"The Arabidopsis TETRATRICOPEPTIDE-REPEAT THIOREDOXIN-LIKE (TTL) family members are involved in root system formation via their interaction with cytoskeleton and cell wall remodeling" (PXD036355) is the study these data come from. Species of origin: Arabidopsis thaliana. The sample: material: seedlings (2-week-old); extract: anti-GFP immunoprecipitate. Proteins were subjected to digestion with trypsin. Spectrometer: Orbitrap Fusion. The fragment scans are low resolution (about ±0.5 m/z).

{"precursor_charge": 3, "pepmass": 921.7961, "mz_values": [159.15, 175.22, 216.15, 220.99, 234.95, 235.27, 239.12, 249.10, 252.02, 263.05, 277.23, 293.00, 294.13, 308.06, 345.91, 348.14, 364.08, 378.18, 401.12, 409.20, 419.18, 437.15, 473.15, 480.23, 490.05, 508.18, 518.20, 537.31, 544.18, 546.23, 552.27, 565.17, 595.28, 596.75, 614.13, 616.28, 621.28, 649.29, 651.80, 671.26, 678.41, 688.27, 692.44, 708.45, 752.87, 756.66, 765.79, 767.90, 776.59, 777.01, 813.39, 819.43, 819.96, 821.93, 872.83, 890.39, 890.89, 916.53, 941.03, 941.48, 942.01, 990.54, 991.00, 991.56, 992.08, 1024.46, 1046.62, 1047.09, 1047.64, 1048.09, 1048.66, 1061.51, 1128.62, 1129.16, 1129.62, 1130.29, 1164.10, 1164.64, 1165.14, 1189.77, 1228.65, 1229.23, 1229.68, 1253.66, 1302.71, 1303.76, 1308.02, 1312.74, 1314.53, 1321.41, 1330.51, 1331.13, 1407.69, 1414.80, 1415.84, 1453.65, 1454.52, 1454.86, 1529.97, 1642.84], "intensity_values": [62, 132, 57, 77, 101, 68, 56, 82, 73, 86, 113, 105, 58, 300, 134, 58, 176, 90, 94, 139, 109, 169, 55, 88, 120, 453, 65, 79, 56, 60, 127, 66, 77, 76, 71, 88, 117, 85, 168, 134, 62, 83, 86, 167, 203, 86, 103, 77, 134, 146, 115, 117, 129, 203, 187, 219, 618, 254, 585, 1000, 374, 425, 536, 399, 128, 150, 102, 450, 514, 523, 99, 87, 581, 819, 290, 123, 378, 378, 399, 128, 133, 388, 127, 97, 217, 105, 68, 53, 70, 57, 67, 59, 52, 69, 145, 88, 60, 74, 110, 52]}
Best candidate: SGYEAYLVTHNLLISH(cam)AEAVEAYR
Chance of being right: 40%
Alternative assignments: SGYEAYLVTHNLLISHAE(cam)AVEAYR [20%]; SGYEAYLVTHNLLISHAEAVE(cam)AYR [15%]; something unlisted [25%]
Neutral mass: 2762.366 Da
Annotated peaks under the best match:
m/z 941.48: y16++
m/z 890.89: y15++
m/z 1128.62: y19++
m/z 991.00: y17++
m/z 508.18: b5
m/z 1047.09: y18++
m/z 1164.10: y20++
m/z 308.06: b3
m/z 1302.71: y11
m/z 821.93: y14++
m/z 752.87: y19+++
m/z 437.15: b4
m/z 651.80: y11++
m/z 708.45: y6 or y12++
m/z 1415.84: y12
m/z 409.20: y3
m/z 671.26: b6
m/z 776.59: y20+++
m/z 1228.65: y21++
m/z 175.22: y1
m/z 1189.77: y10
m/z 490.05: b5-H2O
m/z 819.43: y7-H2O or y21+++
m/z 419.18: b4-H2O or y7++
m/z 1303.76: y11 13C
m/z 480.23: a5
m/z 595.28: y10++
m/z 1642.84: y14